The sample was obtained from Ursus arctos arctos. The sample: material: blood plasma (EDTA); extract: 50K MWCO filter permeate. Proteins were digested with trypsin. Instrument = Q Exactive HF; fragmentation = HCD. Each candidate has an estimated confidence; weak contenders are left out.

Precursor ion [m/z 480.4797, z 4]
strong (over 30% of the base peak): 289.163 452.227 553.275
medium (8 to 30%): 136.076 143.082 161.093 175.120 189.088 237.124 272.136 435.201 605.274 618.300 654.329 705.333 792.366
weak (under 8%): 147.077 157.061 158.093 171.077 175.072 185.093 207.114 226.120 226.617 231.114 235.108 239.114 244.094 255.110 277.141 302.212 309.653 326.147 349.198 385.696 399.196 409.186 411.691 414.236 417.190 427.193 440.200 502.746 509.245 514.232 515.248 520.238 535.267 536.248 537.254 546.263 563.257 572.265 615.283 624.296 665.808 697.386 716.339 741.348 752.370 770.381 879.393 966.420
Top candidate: TSTHSKQFSSSSTTYNR (confidence 0.99)
Theoretical neutral mass: 1917.8817 Da; Mass error: +4.2 ppm; Matched intensity: 70%; Cleavages seen: 12 of 16; Precursor neutral mass: 1917.890 Da; Residues whose order the peaks leave open: T1-S2, T3-H4, K6-Q7, F8-S9
Marked peaks:
- 175.120: y1
- 289.163: y2
- 452.227: y3
- 226.617: y3^2
- 553.275: y4
- 277.141: y4^2
- 654.329: y5
- 741.348: y6
- 189.088: b2
- 427.193: b4
- 514.232: b5
- 770.381: b7
- 385.696: b7^2
- 502.746: b9^2
- 546.263: b10^2
- 158.093: y1-NH3
- 272.136: y2-NH3
- 435.201: y3-NH3
- 535.267: y4-H2O
- 536.248: y4-NH3
- 171.077: b2-H2O
- 409.186: b4-H2O
- 752.370: b7-H2O
- 537.254: b10-H2O^2
- 624.296: b12-H2O^2
- 161.093: a2
- 147.077: SS-CO internal
- 157.061: SS-H2O internal
- 175.072: SS internal
- 207.114: FS-CO internal
- 235.108: FS internal
- 239.114: TH internal
- 326.147: STH internal
- 136.076: Y immonium